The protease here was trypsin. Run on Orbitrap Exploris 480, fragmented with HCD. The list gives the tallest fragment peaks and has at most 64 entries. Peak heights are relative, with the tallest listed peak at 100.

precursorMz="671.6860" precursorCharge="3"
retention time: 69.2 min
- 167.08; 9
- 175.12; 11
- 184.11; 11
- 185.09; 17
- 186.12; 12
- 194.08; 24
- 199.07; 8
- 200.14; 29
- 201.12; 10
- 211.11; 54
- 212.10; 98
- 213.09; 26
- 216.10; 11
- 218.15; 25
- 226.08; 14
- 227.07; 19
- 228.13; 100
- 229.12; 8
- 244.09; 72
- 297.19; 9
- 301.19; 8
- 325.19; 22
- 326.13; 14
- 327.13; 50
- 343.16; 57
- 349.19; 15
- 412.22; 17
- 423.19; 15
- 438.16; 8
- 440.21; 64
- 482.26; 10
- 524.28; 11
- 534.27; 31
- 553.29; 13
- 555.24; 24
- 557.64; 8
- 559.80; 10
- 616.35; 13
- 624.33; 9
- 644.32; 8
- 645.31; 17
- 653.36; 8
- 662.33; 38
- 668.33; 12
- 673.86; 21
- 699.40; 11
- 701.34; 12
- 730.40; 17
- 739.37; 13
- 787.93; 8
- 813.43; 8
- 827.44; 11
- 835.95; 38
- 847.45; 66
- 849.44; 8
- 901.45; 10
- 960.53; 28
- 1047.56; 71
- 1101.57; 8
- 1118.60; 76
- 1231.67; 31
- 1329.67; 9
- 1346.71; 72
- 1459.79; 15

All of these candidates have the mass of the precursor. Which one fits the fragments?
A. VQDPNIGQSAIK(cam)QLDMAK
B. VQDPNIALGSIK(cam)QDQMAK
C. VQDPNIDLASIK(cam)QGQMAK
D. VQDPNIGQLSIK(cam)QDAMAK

Candidate C. The counts of b and y ions that match are 10 for A, 11 for B, 20 for C and 10 for D.

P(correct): 0.90
Assigned peaks:
184.11	internal PN-28
185.09	internal DP-28
200.14	a2
201.12	y2-17
211.11	b2-17
212.10	internal PN
213.09	internal DP
216.10	internal QD-28
218.15	y2
228.13	b2
229.12	internal ID
244.09	internal QD
325.19	internal PNI
326.13	b3-17
327.13	internal DPN
343.16	b3
349.19	y3
412.22	a4
423.19	b4-17
440.21	b4
524.28	y9^2
534.27	y5
553.29	internal PNIDL
557.64	y15^3
559.80	y10^2
616.35	y11^2
624.33	internal PNIDLA
645.31	y6-17
662.33	y6
673.86	y12^2
730.40	y13^2
827.44	y15-17^2
835.95	y15^2
847.45	y7
960.53	y8
1047.56	y9
1101.57	y10-17
1118.60	y10
1231.67	y11
1329.67	y12-17
1346.71	y12
1459.79	y13